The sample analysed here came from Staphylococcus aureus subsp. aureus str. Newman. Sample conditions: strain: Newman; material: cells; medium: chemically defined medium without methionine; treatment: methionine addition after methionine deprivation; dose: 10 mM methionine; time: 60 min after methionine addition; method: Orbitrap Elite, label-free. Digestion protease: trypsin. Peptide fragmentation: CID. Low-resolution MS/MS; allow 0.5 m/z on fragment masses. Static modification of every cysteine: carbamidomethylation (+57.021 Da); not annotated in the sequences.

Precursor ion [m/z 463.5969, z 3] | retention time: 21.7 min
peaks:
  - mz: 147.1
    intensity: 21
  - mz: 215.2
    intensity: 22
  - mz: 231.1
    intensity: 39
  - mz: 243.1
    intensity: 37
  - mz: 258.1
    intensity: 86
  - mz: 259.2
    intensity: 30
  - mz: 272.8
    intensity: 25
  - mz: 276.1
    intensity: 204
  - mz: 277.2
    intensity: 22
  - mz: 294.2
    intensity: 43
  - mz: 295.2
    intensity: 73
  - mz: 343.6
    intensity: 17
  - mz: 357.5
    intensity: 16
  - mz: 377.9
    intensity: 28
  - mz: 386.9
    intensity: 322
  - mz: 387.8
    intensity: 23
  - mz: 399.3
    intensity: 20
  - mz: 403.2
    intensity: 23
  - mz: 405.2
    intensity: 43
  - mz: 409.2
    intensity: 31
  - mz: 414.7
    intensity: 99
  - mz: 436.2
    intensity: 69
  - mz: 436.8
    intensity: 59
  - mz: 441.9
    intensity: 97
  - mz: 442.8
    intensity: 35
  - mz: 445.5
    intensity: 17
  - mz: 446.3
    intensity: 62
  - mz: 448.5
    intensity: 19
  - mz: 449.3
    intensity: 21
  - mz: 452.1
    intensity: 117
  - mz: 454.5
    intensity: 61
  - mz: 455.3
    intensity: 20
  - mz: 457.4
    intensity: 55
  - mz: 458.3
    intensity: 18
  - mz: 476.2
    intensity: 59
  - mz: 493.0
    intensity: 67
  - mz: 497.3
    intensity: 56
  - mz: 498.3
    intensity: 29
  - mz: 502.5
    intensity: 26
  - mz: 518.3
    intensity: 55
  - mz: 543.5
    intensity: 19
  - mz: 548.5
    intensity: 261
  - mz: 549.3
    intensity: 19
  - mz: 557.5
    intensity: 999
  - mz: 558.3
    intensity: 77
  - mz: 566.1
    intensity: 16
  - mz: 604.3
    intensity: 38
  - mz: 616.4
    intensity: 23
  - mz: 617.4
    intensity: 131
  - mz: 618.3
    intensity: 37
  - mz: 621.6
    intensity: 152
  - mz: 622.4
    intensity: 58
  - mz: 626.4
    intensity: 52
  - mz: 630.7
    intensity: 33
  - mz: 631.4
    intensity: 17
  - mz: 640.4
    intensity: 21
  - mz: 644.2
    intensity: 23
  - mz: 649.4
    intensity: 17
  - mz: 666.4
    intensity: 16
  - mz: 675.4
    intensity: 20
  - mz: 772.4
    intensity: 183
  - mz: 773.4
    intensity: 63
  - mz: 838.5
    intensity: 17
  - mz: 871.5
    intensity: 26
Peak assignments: 147.1 = y1 +K; 476.2 = y4 +AEE; 604.3 = y5 +K; 675.4 = y6 +A; 772.4 = y7 +P; 386.9 = y7(2+); 871.5 = y8 +V; 621.6 = y11(2+) +KEI; 414.7 = y11(3+); 518.3 = b4; 617.4 = b5 +V; 276.1 = y2 or b2; 548.5 = b10-H2O(2+) or y10-H2O(2+); 557.5 = y10(2+) or b10(2+); 618.3 = b5 isotope; 773.4 = y7 isotope
Top candidate: FKEIVPAKAEEK
Est. probability: 99%
Not ruled out: n/a
PTMs: none
Molecular formula: C64H105N15O19
Calculated mass: 1387.7711 Da
Intensity explained: 60%
Bonds covered: 7 of 11
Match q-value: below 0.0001
Measured neutral mass: 1387.769 Da